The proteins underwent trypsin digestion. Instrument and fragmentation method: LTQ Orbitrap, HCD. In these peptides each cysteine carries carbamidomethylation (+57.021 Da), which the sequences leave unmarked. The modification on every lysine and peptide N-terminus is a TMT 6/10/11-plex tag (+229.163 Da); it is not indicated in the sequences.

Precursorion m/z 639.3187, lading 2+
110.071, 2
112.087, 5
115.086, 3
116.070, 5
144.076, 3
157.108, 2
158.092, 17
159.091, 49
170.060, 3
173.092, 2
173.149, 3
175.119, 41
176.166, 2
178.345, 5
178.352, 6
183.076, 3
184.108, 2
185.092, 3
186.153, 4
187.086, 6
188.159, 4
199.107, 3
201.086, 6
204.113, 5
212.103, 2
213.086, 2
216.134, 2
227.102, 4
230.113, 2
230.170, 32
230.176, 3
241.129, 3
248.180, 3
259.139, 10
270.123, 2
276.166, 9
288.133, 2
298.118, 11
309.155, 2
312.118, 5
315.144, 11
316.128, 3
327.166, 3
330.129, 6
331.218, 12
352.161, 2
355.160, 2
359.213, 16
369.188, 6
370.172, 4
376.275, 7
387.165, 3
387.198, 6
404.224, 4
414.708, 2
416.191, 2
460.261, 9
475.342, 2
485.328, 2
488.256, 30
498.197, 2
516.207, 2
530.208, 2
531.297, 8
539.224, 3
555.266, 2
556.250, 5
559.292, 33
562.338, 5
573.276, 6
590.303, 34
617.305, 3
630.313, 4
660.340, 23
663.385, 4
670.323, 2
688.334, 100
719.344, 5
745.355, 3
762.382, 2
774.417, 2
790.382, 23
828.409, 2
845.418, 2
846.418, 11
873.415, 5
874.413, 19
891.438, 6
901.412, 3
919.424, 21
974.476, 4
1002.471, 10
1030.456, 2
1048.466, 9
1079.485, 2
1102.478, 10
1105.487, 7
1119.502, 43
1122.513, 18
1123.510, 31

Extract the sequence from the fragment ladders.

Precursor at m/z 639.3187 and 2+, hence neutral mass 1276.623 Da.

Beginning at water plus a proton (19.018), read the y ions from the C-terminus:
y1 175.119: +156.101 = R
y2 276.166: +101.047 = T
y3 404.224: +128.058 = Q
y4 590.303: +186.079 = W
y5 719.344: +129.041 = E
y6 790.382: +71.038 = A
y7 919.424: +129.042 = E
Beyond the last y ion, up to the whole peptide (MH+): 358.21 = E with the terminal +229.16

Start at 1.007 (a proton) and follow the b series from the N-terminus:
b1 359.213: +358.206 = E with the terminal +229.16
b2 488.256: +129.043 = E
b3 559.292: +71.036 = A
b4 688.334: +129.042 = E
b5 874.413: +186.079 = W
b6 1002.471: +128.058 = Q
Subtract the last b ion from the whole peptide (MH+, less water): 257.15 = possibly R + T (order not shown)

Matched peptide: EEAEWQTR. Calculated mass: 1276.625 Da.

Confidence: near certain, 99%
Annotation:
mz,ion
112.09,R-NH3 immonium
157.11,y1-H2O
158.09,y1-NH3
159.09,W immonium
173.09,int EA-CO
175.12,y1
183.08,int EA-H2O
201.09,int EA
212.10,int QT-H2O
230.11,int QT
230.17,whole tag
259.14,y2-NH3
276.17,y2
288.13,int EW-CO
298.12,int EW-H2O
312.12,int EAE-H2O
315.14,int WQ
316.13,int EW
330.13,int EAE
331.22,a1
359.21,b1
387.17,int AEW
387.20,y3-NH3
404.22,y3
416.19,int WQT
460.26,a2
488.26,b2
516.21,int EAEW
531.30,a3
559.29,b3
573.28,y4-NH3
590.30,y4
630.31,prec-H2O²⁺
660.34,a4
670.32,b4-H2O
688.33,b4
719.34,y5
790.38,y6
846.42,a5
874.41,b5
901.41,y7-H2O
919.42,y7
974.48,a6
1002.47,b6